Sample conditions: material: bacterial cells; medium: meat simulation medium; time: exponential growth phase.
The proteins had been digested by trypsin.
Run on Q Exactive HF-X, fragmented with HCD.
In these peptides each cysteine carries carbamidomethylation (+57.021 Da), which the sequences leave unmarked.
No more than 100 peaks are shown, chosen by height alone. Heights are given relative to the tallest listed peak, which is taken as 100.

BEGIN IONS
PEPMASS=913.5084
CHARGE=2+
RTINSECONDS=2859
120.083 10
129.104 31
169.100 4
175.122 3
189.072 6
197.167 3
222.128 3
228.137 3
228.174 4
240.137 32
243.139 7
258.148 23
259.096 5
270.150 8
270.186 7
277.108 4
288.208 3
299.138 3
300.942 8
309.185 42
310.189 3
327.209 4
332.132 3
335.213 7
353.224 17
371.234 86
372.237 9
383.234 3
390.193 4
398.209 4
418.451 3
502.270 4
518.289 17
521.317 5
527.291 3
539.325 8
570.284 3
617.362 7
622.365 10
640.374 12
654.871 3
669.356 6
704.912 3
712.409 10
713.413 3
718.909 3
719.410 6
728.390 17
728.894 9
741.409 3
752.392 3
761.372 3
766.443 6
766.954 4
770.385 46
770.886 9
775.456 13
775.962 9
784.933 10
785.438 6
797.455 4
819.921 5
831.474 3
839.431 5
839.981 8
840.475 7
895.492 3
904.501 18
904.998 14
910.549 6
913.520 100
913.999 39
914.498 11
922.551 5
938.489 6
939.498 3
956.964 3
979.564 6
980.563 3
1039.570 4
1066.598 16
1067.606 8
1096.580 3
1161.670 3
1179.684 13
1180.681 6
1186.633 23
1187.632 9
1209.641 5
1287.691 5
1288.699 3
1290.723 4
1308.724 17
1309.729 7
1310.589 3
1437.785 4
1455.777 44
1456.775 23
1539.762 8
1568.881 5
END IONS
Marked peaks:
277.108	y2 +EE
390.193	y3 +I
518.289	y4 +K
617.362	y5 +V
1186.633	y10
1287.691	y11 +T
1455.777	y13 +PA
728.390	y13++
1568.881	y14 +L
784.933	y14++
258.148	b2 +EK
371.234	b3 +L
539.325	b5 +PA
640.374	b6 +T
1096.580	b10
1209.641	b11 +I
1308.724	b12 +V
654.871	b12++
718.909	b13++ +K
775.456	b14++ +I
839.981	b15++ +E
259.096	y2-H2O
1437.785	y13-H2O
240.137	b2-H2O
353.224	b3-H2O
521.317	b5-H2O
622.365	b6-H2O
719.410	b7-H2O
1290.723	b12-H2O
766.443	b14-H2O++
766.954	b14-NH3++
831.474	b15-NH3++
904.501	parent-H2O++
169.100	internal-PA
228.174	internal-VK
243.139	internal-EI
270.150	internal-PAT
383.234	internal-LPAT
570.284	internal-PTEEI
669.356	internal-PTEEIV
372.237	b3 isotope
728.894	y13++ isotope
775.962	b14++ isotope
785.438	y14++ isotope
840.475	b15++ isotope
904.998	parent-H2O++ isotope
1187.632	y10 isotope
1288.699	y11 isotope
1309.729	b12 isotope
1456.775	y13 isotope
ID: EKLPATPTEEIVKIEE [secure, 99%]
Mass error: +16.5 ppm
Bond coverage: 10 of 15
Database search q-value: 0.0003
Protein match: ATP-dependent Clp protease ATP-binding subunit (CKN69_08040, A0A5F0MEA2)
Position in protein: 728-743
Organism: Carnobacterium divergens
Observed mass: 1825.002 Da